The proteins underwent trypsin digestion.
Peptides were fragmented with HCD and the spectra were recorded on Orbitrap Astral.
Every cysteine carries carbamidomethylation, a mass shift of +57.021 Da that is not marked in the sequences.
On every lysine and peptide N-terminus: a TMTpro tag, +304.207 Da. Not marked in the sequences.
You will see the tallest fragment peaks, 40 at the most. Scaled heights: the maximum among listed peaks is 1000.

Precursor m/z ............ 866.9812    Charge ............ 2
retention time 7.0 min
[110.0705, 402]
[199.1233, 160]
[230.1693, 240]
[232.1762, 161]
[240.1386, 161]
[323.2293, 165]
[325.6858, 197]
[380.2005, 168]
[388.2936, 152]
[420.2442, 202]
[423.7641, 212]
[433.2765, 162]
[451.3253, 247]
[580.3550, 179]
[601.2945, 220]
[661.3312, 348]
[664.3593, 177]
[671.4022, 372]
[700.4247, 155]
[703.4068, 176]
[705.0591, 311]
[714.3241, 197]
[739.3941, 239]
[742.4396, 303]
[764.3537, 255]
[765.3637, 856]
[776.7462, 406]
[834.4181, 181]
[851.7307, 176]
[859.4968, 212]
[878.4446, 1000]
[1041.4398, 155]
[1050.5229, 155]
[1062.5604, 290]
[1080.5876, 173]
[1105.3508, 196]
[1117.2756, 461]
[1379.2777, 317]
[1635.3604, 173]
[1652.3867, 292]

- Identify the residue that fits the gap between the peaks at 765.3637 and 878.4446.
  They sit 113.0809 apart, and that matches leucine or isoleucine (L/I) (residue mass 113.0841).

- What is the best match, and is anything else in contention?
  {"DSEEILAGYK": "99%"}

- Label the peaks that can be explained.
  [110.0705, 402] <?>
[199.1233, 160] <?>
[230.1693, 240] <?>
[232.1762, 161] <?>
[240.1386, 161] <?>
[323.2293, 165] <?>
[325.6858, 197] <?>
[380.2005, 168] <?>
[388.2936, 152] <?>
[420.2442, 202] <b1>
[423.7641, 212] <?>
[433.2765, 162] <?>
[451.3253, 247] <y1>
[580.3550, 179] <?>
[601.2945, 220] <?>
[661.3312, 348] <?>
[664.3593, 177] <?>
[671.4022, 372] <y3>
[700.4247, 155] <?>
[703.4068, 176] <?>
[705.0591, 311] <?>
[714.3241, 197] <?>
[739.3941, 239] <?>
[742.4396, 303] <y4>
[764.3537, 255] <?>
[765.3637, 856] <b4>
[776.7462, 406] <?>
[834.4181, 181] <?>
[851.7307, 176] <?>
[859.4968, 212] <?>
[878.4446, 1000] <b5>
[1041.4398, 155] <?>
[1050.5229, 155] <?>
[1062.5604, 290] <b7>
[1080.5876, 173] <?>
[1105.3508, 196] <?>
[1117.2756, 461] <?>
[1379.2777, 317] <?>
[1635.3604, 173] <?>
[1652.3867, 292] <?>

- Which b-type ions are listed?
  b1, b4, b5 and b7.